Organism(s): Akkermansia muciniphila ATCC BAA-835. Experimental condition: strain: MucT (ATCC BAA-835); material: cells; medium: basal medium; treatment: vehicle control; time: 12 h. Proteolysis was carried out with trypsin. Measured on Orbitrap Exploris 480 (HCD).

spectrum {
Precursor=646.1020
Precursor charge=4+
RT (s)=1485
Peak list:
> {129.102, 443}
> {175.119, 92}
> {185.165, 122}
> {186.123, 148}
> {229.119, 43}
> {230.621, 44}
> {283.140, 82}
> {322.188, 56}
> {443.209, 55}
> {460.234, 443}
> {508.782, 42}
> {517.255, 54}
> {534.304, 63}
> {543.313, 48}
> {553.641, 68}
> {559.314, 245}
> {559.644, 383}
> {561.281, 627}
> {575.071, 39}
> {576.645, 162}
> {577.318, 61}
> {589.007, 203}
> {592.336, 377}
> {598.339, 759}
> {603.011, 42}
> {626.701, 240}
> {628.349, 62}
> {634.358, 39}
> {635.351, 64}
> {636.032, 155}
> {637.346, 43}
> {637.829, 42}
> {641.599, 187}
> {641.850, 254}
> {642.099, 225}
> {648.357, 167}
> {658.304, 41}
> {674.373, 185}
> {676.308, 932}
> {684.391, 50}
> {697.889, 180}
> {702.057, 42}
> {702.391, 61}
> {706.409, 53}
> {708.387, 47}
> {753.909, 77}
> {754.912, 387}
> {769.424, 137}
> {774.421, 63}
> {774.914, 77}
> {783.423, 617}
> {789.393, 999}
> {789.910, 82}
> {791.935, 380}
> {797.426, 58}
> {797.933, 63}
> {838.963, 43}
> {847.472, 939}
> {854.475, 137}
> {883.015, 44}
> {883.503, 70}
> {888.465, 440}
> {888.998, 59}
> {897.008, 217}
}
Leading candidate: VADRLIGEGRVEVNGKVIDTPGMR
ID confidence: secure, 99%
Lower-ranked matches: nothing close
Modified residues: none | Chemical formula: C109H189N35O35S | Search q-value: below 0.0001 | Source protein: Pseudouridine synthase (Amuc_0242, B2UMD6) | Protein's organism: Akkermansia muciniphila | Precursor neutral mass: 2580.379 Da | Residues the ladder does not order: V1-E8, G9-R10, V11-E12, P21-M23
Matched peaks: 175.119 y1 +R | 460.234 y4 +PGM | 230.621 y4++ | 561.281 y5 +T | 676.308 y6 +D | 789.393 y7 +I | 888.465 y8 +V | 508.782 y9++ +K | 576.645 y16+++ | 854.475 b8 | 534.304 b10++ +GR | 648.357 b12++ +VE | 697.889 b13++ +V | 754.912 b14++ +N | 783.423 b15++ +G | 847.472 b16++ +K | 897.008 b17++ +V | 598.339 b17+++ | 636.032 b18+++ +I | 674.373 b19+++ +D | 443.209 y4-NH3 | 774.421 b15-H2O++ | 774.914 b15-NH3++ | 838.963 b16-NH3++ | 641.599 precursor-H2O++++ | 641.850 precursor-NH3++++ | 186.123 int. GK | 229.119 int. VE | 642.099 precursor-NH3++++ isotope